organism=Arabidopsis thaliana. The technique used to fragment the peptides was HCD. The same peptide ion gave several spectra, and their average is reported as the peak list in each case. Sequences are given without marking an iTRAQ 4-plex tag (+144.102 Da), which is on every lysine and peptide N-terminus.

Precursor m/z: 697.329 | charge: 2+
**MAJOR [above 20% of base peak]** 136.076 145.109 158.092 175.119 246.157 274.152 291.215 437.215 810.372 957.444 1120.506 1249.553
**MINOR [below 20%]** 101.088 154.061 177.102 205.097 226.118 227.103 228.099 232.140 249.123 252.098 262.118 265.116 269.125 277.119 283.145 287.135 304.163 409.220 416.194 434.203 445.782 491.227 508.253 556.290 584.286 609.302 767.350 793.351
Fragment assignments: 175.12 is y1, 304.16 is y2, 508.25 is y4, 609.30 is y5, 810.37 is y7, 957.44 is y8, 1120.51 is y9, 274.15 is b1, 437.22 is b2, 584.29 is b3, 158.09 is y1-NH3, 287.14 is y2-NH3, 434.20 is y3-NH3, 491.23 is y4-NH3, 793.35 is y7-NH3, 767.35 is b5-H2O, 246.16 is a1, 409.22 is a2, 556.29 is a3, 177.10 is internal GF-CO, 205.10 is internal GF, 249.12 is internal FE-CO, 262.12 is internal FN, 277.12 is internal FE, 136.08 is Y immonium, 145.11 is cleaved tag
Hits:
#1 EYFNSTGFER (confidence 99%)
Modifications: only the fixed ones
Formula: C60[13C]3H88N15[15N]O20
Calculated mass: 1392.6432 Da
Share of listed intensity explained: 82%
Backbone bonds with an ion: 7 of 9
Stretches of unproven order: N4-S5, G7-F8